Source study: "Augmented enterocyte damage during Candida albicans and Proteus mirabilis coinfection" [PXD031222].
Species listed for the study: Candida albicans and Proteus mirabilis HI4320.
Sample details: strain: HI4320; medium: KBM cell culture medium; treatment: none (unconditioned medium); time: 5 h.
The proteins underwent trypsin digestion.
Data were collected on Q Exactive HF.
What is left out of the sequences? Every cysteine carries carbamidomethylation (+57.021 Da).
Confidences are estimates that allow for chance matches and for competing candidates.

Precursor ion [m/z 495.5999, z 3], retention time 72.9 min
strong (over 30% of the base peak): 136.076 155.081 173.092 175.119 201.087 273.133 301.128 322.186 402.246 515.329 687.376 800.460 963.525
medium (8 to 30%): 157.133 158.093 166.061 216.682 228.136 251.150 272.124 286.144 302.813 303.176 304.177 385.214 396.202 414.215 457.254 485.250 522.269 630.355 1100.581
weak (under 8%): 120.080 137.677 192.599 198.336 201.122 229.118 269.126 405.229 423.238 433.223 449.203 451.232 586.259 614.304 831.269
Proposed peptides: {"AEAIHYIGDLVQR": "99%"}
Modifications: none
Chemical formula: C66H105N19O20
Matched intensity: 76%
Cleavages seen: 11 of 12
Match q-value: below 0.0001
Taxon: Proteus mirabilis
Residues whose order the peaks leave open: A1-E2
Explained peaks: 136.08 imm Y, 158.09 y1-NH3+, 173.09 a2+, 175.12 y1+, 201.09 b2+, 201.12 internal DL-CO, 228.14 internal VQ, 229.12 internal DL, 251.15 internal IH, 272.12 b3+, 273.13 internal HY-CO, 301.13 internal HY, 303.18 y2+, 322.19 internal AIH, 402.25 y3+, 405.23 y10+++, 414.22 internal IHY, 449.20 internal YIGD, 451.23 internal EAIH, 485.25 internal AIHY, 515.33 y4+, 522.27 b5+, 630.36 y5+, 687.38 y6+, 800.46 y7+, 963.53 y8+, 1100.58 y9+